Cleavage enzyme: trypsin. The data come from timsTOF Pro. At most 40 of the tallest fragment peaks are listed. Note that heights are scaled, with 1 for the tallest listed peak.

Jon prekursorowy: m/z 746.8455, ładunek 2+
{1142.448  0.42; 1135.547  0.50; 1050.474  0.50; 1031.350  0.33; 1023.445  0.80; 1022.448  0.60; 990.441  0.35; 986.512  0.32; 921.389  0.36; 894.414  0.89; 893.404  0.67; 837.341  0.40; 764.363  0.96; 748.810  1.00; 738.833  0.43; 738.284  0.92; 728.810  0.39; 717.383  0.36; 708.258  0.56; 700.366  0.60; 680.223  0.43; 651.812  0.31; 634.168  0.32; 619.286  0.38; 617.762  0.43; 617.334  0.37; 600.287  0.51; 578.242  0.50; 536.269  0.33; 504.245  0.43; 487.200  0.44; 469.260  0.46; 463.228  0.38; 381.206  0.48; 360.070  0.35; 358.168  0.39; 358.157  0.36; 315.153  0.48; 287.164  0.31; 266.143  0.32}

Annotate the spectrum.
[(358.16, "b3"), (487.20, "int DELE"), (504.25, "y4"), (600.29, "b5"), (617.33, "y5"), (700.37, "y6-64"), (764.36, "y6"), (893.40, "y7"), (1022.45, "y8"), (1135.55, "y9")]

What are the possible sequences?
LDELEEM[Oxidation]LTNNR
Posterior probability: 99%